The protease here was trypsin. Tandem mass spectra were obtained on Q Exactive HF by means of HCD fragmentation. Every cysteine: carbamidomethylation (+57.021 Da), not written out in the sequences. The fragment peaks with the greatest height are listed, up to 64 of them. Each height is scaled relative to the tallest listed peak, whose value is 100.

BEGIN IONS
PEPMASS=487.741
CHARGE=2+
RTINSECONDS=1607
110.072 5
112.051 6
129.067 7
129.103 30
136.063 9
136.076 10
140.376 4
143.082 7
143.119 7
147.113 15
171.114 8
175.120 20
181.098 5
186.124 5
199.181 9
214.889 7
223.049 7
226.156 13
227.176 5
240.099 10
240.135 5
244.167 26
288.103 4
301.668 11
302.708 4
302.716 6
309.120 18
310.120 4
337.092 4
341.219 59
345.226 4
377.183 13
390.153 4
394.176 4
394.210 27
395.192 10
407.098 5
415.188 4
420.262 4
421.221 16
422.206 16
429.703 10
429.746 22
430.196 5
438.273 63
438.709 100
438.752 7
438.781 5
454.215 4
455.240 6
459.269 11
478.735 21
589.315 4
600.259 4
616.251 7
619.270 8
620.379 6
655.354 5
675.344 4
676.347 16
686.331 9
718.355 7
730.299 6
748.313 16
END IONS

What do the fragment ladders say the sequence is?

With a charge of 2+, the precursor at m/z 487.741 amounts to 973.467 Da as a neutral molecule.

The y series goes from the C-terminus, and its starting value is water plus a proton (19.018):
y1 147.113: +128.095 = K
y2 244.167: +97.054 = P
y3 341.219: +97.052 = P
y4 438.273: +97.054 = P
y(n) 718.355: +280.082 = a gap (residues unknown)
From the last y ion to the whole peptide (MH+): 256.12 = maybe Q + Q

The steps fix [256.12][280.082]PPPK, where a mass stands for residues that they leave open.

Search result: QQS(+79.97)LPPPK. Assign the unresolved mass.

Gap 256.12 -> QQ (256.117)
Gap 280.082 -> S(+79.97)L (280.082)
Whole peptide: calculated 973.463 Da, measured 973.467.

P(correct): 0.99
Peak annotations:
438.27,y4
341.22,y3
129.10,y1-H2O
244.17,y2
478.74,precursor-H2O(2+)
147.11,y1
226.16,y2-H2O
240.10,b2-NH3
438.75,precursor-H3PO4(2+)
616.25,b5-H2O
718.36,y6
620.38,y6-H3PO4
407.10,b3-NH3
420.26,y4-H2O